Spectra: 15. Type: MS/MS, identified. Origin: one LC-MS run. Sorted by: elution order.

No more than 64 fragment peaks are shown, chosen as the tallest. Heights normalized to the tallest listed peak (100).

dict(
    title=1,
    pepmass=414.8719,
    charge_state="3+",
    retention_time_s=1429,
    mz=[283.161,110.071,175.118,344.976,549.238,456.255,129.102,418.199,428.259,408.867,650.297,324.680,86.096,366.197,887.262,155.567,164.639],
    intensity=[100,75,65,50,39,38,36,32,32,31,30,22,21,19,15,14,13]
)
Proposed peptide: LRGEHTMQDR (secure)
Molecular formula: C49H83N19O17S; Protein match: Small ribosomal subunit protein uS7 (rpsG, Q04MH8)
Identified fragments: 175.118 [y1], 418.199 [y3], 549.238 [y4], 650.297 [y5], 456.255 [b4], 428.259 [a4], 408.867 [p-H2O+++], 86.096 [imm L/I], 110.071 [imm H]

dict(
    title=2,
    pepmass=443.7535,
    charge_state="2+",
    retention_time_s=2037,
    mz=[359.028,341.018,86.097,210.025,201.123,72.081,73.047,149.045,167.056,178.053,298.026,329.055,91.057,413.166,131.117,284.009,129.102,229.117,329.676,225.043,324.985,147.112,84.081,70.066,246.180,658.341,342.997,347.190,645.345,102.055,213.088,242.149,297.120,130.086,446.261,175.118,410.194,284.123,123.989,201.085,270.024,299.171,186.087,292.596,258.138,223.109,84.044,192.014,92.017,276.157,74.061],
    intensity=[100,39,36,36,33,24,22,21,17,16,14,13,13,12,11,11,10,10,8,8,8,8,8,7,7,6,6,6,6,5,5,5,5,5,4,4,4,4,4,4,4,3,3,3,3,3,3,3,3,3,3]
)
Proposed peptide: LQGQLAEK (probable)
Molecular formula: C38H67N11O13; Protein match: Bifunctional protein FolD (folD, Q04L84)
Identified fragments: 147.112 [y1], 276.157 [y2], 347.190 [y3], 645.345 [y6], 242.149 [b2], 299.171 [b3], 129.102 [y1-H2O], 130.086 [y1-NH3], 84.044 [imm E-H2O], 84.081 [imm K-NH3], 86.097 [imm L/I], 102.055 [imm E]

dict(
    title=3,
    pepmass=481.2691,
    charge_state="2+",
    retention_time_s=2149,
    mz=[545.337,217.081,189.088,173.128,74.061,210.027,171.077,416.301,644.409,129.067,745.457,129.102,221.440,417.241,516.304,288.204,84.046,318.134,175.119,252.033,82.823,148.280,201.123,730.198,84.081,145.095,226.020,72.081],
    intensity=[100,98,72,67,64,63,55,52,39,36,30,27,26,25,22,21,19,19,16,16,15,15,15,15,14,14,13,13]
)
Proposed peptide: TDTVELRK (secure)
Molecular formula: C40H72N12O15; Protein match: Phosphate import ATP-binding protein PstB 1 (pstB1, P63373)
Identified fragments: 416.301 [y3], 545.337 [y4], 644.409 [y5], 745.457 [y6], 217.081 [b2], 318.134 [b3], 129.102 [y1-H2O], 74.061 [a1], 189.088 [a2], 173.128 [internal TV-CO], 201.123 [internal TV], 72.081 [imm V], 84.046 [imm E-H2O], 84.081 [imm K-NH3]

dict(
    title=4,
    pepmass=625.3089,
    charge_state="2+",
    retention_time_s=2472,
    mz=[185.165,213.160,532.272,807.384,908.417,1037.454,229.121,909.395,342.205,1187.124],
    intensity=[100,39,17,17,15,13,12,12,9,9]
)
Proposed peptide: IVETGSMNEAAK (probable)
Molecular formula: C51H88N14O20S; Protein match: Transcriptional regulator, putative (SPD_0588, A0A0H2ZQ29)
Identified fragments: 532.272 [y5], 908.417 [y9], 1037.454 [y10], 213.160 [b2], 342.205 [b3], 185.165 [a2]

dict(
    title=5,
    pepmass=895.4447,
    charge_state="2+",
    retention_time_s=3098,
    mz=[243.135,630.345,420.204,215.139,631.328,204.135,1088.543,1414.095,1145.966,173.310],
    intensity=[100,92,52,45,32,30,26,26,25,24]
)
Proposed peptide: LEVTSTANQDTPISEGK (probable)
Molecular formula: C74H124N20O31; Protein match: Superoxide dismutase [Mn] (sodA, P0A4J6)
Identified fragments: 204.135 [y2], 420.204 [y4], 630.345 [y6], 1088.543 [y10], 243.135 [b2], 631.328 [b6], 215.139 [a2]

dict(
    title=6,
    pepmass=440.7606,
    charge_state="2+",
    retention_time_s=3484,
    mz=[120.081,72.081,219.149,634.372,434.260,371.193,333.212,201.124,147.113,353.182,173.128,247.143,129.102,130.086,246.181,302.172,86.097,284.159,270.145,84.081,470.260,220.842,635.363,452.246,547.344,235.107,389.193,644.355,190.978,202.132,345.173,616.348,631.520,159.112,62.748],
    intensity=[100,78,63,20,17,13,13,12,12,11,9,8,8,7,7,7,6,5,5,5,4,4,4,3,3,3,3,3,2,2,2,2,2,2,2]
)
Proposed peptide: VFSITSVK (secure)
Molecular formula: C41H69N9O12; Protein match: Tyrosine-protein kinase CpsD (cps2D, Q9ZII6)
Identified fragments: 147.113 [y1], 246.181 [y2], 333.212 [y3], 434.260 [y4], 547.344 [y5], 634.372 [y6], 247.143 [b2], 129.102 [y1-H2O], 130.086 [y1-NH3], 219.149 [a2], 173.128 [internal SI-CO], 201.124 [internal SI], 235.107 [internal FS], 284.159 [internal SIT-H2O], 302.172 [internal SIT], 72.081 [imm V], 84.081 [imm K-NH3], 86.097 [imm L/I], 120.081 [imm F]

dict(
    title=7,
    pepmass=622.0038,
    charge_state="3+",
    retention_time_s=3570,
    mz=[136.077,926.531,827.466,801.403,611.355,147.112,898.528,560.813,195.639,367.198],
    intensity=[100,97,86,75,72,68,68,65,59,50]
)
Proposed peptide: LIIRDESVHGTYIGYK (probable)
Molecular formula: C85H134N22O25; Protein match: Ribonucleoside-diphosphate reductase subunit beta (nrdF, A0A0H2ZQ78)
Identified fragments: 147.112 [y1], 367.198 [y3], 801.403 [y7], 827.466 [b7], 926.531 [b8], 560.813 [b10++], 136.077 [imm Y]

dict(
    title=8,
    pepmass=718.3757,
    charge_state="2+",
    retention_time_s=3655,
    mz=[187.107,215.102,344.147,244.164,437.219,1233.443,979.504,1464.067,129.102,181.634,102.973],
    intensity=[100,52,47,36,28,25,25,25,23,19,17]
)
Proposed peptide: DVEIADHLVEAPK (probable)
Molecular formula: C63H102N16O22; Protein match: Aspartate carbamoyltransferase catalytic subunit (pyrB, Q04K46)
Identified fragments: 244.164 [y2], 979.504 [y9], 215.102 [b2], 344.147 [b3], 129.102 [y1-H2O], 187.107 [a2]

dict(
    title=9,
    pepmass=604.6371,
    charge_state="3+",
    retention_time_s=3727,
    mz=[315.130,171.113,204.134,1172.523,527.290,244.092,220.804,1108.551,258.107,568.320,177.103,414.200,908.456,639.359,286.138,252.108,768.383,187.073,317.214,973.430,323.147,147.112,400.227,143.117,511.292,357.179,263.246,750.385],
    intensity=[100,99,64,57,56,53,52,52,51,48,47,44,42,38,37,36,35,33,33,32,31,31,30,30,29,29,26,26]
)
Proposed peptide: IGADAVIAEGM[Oxidation]EAGGHIGK (secure)
Molecular formula: C76H126N22O27S; Protein match: Probable nitronate monooxygenase (fabK, A0A0H2ZNM6)
Identified fragments: 147.112 [y1], 204.134 [y2], 317.214 [y3], 511.292 [y5], 568.320 [y6], 639.359 [y7], 1172.523 [y12], 171.113 [b2], 357.179 [b4], 527.290 [b6], 750.385 [y8-H2O], 908.456 [y10-CH4SO], 143.117 [a2], 187.073 [internal AD], 244.092 [internal GAD], 252.108 [internal GGH], 258.107 [internal ADA], 286.138 [internal DAV], 315.130 [internal GADA], 323.147 [internal AGGH]

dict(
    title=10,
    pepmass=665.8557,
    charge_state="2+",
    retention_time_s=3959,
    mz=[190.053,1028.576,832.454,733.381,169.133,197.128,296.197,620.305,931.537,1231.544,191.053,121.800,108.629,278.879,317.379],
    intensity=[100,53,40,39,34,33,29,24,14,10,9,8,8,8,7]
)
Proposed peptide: [Acetyl]-M[Oxidation]IPVVIEQTSR (secure)
Molecular formula: C57H99N15O19S; Protein match: ATP-dependent Clp protease proteolytic subunit (clpP, Q04LF4)
Identified fragments: 620.305 [y5], 733.381 [y6], 832.454 [y7], 931.537 [y8], 1028.576 [y9], 190.053 [b1], 169.133 [internal PV-CO], 197.128 [internal PV], 296.197 [internal PVV]

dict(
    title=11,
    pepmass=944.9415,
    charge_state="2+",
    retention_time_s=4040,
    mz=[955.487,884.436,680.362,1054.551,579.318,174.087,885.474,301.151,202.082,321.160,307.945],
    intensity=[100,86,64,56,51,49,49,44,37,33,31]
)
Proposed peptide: NSVGAGDSM[Oxidation]VAGFTGEFVK (probable)
Molecular formula: C81H125N21O29S; Protein match: Tagatose-6-phosphate kinase (SPD_0772, A0A0H2ZPQ7)
Identified fragments: 579.318 [y5], 680.362 [y6], 955.487 [y9], 1054.551 [y10], 202.082 [b2], 301.151 [b3], 174.087 [a2]

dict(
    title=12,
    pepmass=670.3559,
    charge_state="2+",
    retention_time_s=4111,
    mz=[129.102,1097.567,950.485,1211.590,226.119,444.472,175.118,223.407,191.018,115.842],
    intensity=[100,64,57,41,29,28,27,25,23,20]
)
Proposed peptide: KNFSTMLETLR (probable)
Molecular formula: C58H98N16O18S; Protein match: Tyrosine-protein kinase CpsD (cps2D, Q9ZII6)
Identified fragments: 175.118 [y1], 950.485 [y8], 1097.567 [y9], 1211.590 [y10], 226.119 [b2-NH3]

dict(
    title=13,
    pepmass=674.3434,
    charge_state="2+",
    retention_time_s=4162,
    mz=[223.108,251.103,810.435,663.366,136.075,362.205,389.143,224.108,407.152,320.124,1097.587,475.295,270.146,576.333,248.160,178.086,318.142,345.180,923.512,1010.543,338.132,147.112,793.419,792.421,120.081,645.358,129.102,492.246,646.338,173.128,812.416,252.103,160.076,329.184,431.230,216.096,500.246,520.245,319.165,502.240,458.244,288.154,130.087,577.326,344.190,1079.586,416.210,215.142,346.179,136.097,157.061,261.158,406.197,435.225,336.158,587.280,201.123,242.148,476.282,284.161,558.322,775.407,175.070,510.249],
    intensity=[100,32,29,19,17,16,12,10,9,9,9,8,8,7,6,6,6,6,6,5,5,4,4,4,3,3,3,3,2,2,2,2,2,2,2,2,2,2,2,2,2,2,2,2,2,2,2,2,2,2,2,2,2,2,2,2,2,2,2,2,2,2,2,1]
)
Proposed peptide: SYSSIFSTLNTK (secure)
Molecular formula: C60H94N14O21; Protein match: Ribonucleoside-diphosphate reductase subunit beta (nrdF, A0A0H2ZQ78)
Identified fragments: 147.112 [y1], 248.160 [y2], 362.205 [y3], 475.295 [y4], 576.333 [y5], 663.366 [y6], 810.435 [y7], 923.512 [y8], 1010.543 [y9], 1097.587 [y10], 251.103 [b2], 338.132 [b3], 129.102 [y1-H2O], 130.087 [y1-NH3], 344.190 [y3-H2O], 345.180 [y3-NH3], 558.322 [y5-H2O], 645.358 [y6-H2O], 646.338 [y6-NH3], 792.421 [y7-H2O], 793.419 [y7-NH3], 1079.586 [y10-H2O], 320.124 [b3-H2O], 407.152 [b4-H2O], 520.245 [b5-H2O], 223.108 [a2], 157.061 [internal SS-H2O], 173.128 [internal SI-CO], 175.070 [internal SS], 201.123 [internal SI], 216.096 [internal NT], 261.158 [internal IF], 270.146 [internal SSI-H2O], 288.154 [internal SSI], 329.184 [internal TLN], 416.210 [internal STLN], 435.225 [internal SSIF], 120.081 [imm F], 136.075 [imm Y]

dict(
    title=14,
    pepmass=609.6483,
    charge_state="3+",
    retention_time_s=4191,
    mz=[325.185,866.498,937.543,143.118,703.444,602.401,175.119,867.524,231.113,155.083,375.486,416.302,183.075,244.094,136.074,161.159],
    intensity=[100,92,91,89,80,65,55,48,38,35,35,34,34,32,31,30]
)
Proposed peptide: EAGIEFDQAYTSVLKR (probable)
Molecular formula: C81H127N21O27; Protein match: 2,3-bisphosphoglycerate-dependent phosphoglycerate mutase (gpmA, Q04JB4)
Identified fragments: 175.119 [y1], 416.302 [y3], 602.401 [y5], 703.444 [y6], 866.498 [y7], 937.543 [y8], 183.075 [b2-H2O], 244.094 [internal DQ], 136.074 [imm Y]

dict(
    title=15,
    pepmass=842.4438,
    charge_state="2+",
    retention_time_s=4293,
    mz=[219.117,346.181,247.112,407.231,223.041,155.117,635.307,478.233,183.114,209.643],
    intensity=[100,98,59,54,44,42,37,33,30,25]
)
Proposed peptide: M[Oxidation]VVISNYLINNPYK (probable)
Molecular formula: C77H122N18O22S; Protein match: Probable purine biosynthesis transcriptional regulator PurR (purR, P65832)
Identified fragments: 407.231 [y3], 635.307 [y5], 247.112 [b2], 346.181 [b3], 183.114 [b2-CH4SO], 219.117 [a2], 478.233 [internal ISNY]

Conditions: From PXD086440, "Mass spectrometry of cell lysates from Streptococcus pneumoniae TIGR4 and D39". Species in the dataset: Streptococcus pneumoniae TIGR4 and Streptococcus pneumoniae D39. Proteins were cut into peptides with trypsin. Instrument: Q Exactive HF (fragmentation by HCD).